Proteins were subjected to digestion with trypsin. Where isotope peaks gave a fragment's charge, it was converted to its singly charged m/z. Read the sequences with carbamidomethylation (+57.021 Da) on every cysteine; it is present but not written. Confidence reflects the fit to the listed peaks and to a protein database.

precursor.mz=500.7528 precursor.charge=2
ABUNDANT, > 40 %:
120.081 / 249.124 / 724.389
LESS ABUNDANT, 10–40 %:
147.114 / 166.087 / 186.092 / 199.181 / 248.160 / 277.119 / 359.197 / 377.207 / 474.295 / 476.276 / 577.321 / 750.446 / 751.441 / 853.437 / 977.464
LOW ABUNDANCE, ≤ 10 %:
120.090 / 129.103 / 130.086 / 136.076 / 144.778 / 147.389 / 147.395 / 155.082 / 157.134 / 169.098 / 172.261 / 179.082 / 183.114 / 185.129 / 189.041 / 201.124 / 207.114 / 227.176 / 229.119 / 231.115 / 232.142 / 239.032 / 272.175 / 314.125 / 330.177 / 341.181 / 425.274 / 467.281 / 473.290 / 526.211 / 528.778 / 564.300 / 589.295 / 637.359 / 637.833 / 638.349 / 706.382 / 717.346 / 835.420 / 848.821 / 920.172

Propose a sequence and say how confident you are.
FEFTVETK, very strong, 99%

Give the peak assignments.
y1 at 147.114, y2 at 248.160, y3 at 377.207, y4 at 476.276, y5 at 577.321, y6 at 724.389, y7 at 853.437, b2 at 277.119, y1-H2O at 129.103, y1-NH3 at 130.086, y3-H2O at 359.197, y6-H2O at 706.382, y7-H2O at 835.420, a2 at 249.124, internal TV-H2O at 183.114, internal TV at 201.124, internal VE at 229.119, Imm-F at 120.081

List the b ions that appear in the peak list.
b2.

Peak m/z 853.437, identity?
The ion observed at m/z 853.437 is y7. It represents the last 7 residues (EFTVETK), charge 1+.

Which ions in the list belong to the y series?
y1, y2, y3, y4, y5, y6 and y7.